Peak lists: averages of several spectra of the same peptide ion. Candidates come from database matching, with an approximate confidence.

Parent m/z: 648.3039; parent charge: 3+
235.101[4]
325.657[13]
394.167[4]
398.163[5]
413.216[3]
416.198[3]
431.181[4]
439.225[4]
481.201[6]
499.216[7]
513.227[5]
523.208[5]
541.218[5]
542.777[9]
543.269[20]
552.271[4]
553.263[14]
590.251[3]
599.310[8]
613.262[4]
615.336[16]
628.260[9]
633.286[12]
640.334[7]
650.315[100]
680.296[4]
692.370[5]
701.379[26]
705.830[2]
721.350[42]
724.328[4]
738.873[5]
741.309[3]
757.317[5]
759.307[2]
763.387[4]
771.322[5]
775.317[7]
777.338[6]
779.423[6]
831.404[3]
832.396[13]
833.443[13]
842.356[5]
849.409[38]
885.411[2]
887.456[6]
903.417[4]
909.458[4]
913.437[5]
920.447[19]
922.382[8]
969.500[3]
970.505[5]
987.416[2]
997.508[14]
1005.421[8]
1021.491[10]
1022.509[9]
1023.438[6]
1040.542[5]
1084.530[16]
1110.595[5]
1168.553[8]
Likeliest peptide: AYYTFEFTAQAPNYTR (0.99)
Molecular formula: C91H123N21O27
Backbone bonds with an ion: 11 of 15
Stretches of unproven order: A1-Y2, F5-E6, Y14-R16
What each peak is:
  235.101 b2+
  325.657 y5++
  398.163 b3+
  416.198 y7-H2O++
  439.225 y3+
  481.201 b4-H2O+
  499.216 b4+
  541.218 internal-YTFE
  553.263 y4+
  628.260 b5-H2O+
  633.286 y5-NH3+
  650.315 y5+
  721.350 y6+
  757.317 b6-H2O+
  775.317 b6+
  831.404 y7-H2O+
  849.409 y7+
  903.417 y8-NH3+
  920.447 y8+
  922.382 b7+
  1005.421 b8-H2O+
  1021.491 y9+
  1022.509 y9+ iso1
  1023.438 b8+
  1168.553 y10+

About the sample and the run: Taxonomy: Zea mays. The data were collected using CID fragmentation.